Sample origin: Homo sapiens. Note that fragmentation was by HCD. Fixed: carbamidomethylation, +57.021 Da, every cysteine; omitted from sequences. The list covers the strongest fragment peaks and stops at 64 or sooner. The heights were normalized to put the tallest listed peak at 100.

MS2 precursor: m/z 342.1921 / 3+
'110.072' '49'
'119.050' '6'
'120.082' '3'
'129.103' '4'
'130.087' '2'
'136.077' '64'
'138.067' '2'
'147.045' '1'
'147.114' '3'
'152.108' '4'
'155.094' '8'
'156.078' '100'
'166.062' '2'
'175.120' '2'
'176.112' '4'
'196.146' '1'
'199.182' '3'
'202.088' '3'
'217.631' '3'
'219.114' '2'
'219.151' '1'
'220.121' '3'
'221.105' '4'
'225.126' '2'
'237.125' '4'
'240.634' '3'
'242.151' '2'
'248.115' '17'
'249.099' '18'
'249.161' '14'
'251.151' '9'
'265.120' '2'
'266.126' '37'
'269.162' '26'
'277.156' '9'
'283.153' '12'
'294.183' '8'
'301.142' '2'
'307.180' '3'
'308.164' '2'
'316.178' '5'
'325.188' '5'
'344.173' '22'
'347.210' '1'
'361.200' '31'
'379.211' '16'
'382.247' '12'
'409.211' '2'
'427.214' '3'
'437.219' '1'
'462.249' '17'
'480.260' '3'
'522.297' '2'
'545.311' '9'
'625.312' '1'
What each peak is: 156.078 (y1 +H), 269.162 (y2 +I), 382.247 (y3 +L), 545.311 (y4 +Y), 266.126 (b2 +HQ), 379.211 (b3 +I), 480.260 (b4 +T), 240.634 (b4²⁺), 138.067 (y1-H2O), 251.151 (y2-H2O), 248.115 (b2-H2O), 249.099 (b2-NH3), 361.200 (b3-H2O), 462.249 (b4-H2O), 625.312 (b5-H2O), 237.125 (int(TY-CO)), 242.151 (int(QI)), 249.161 (int(YL-CO)), 265.120 (int(TY)), 277.156 (int(YL)), 110.072 (imm. H), 136.077 (imm. Y)
What it could be:
1. HQITYLIH (high, 99%)
Mods: none
Chemical formula: C48H73N13O12
Order taken from the database: H1-Q2